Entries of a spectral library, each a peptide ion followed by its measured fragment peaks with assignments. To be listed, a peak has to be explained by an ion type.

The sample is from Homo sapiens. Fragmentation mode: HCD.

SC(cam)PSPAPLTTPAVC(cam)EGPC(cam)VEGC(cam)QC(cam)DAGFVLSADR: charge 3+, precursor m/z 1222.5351
133.043	45 "Imm-C(cam)"
169.098	61 "internal PA"
175.119	289 "y1"
185.092	65 "internal PS"
248.070	249 "b2"
258.091	56 "internal C(cam)P"
290.146	231 "y2"
315.111	42 "internal GPC(cam)"
347.103	56 "internal C(cam)EG"
353.183	352 "internal PSPA"
361.183	304 "y3"
379.236	51 "internal PAPL"
414.141	57 "b4-H2O"
432.155	115 "b4"
448.216	1000 "y4"
486.202	44 "internal PC(cam)VE"
557.241	52 "internal PAVC(cam)E"
561.300	847 "y5"
563.318	130 "internal PSPAPL"
581.333	39 "internal PAPLTT"
582.236	211 "b6-H2O"
600.245	308 "b6"
660.370	501 "y6"
660.803	46 "y12-H2O^2+"
703.258	42 "internal PC(cam)VEGC(cam)"
778.338	43 "y14^2+"
792.370	57 "b8-H2O"
807.437	153 "y7"
810.383	156 "b8"
864.458	440 "y8"
893.420	75 "b9-H2O"
911.429	177 "b9"
935.497	237 "y9"
994.468	171 "b10-H2O"
1012.476	413 "b10"
1020.935	181 "y18^2+"
1049.448	156 "y19^2+"
1050.519	177 "y10"
1180.564	59 "b12"
1193.985	112 "y21^2+"
1210.553	174 "y11"
1261.618	48 "b13-H2O"
1279.640	135 "b13"
1319.048	43 "y24-NH3^2+"
1327.566	284 "y24^2+"
1338.608	84 "y12"
1378.080	39 "y25^2+"
1498.651	40 "y13"
1555.665	206 "y14"
1568.697	42 "b15"
1684.706	111 "y15"
Match confidence: 0.99